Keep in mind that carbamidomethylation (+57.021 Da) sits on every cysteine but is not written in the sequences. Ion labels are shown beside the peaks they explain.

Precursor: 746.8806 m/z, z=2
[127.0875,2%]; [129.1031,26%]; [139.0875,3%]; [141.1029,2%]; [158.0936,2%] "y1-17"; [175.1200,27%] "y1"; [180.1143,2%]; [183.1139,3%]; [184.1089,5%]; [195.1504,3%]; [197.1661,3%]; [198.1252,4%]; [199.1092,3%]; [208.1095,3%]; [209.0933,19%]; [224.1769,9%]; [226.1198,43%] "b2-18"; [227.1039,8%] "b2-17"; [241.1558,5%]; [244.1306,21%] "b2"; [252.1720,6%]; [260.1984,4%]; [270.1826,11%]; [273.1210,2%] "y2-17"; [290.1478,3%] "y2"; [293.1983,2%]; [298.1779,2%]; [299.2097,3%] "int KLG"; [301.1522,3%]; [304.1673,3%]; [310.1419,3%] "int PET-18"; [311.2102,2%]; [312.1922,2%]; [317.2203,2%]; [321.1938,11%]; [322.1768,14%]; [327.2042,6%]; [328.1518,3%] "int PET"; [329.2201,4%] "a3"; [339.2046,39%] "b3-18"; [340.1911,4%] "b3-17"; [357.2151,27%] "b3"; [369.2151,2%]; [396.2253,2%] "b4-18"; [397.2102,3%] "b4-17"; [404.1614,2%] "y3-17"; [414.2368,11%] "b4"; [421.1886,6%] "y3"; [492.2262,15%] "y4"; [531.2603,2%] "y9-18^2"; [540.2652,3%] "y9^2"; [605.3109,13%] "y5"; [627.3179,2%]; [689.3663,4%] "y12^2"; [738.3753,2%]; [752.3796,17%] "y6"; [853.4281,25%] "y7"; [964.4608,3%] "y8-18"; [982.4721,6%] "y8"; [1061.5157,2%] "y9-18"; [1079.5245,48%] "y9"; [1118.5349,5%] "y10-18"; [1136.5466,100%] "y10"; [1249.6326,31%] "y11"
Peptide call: DKLGPETFLAMDR
ID confidence: high, 99%
Other contenders: none in contention
Molecular formula: C65H105N17O21S | Precursor mass error: +5.0 ppm | Matched intensity: 75% | Backbone bonds with an ion: 12 of 12 | Residues whose order the peaks leave open: none

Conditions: The origin of the sample is Homo sapiens. For digestion, trypsin was used. Fragmentation by HCD.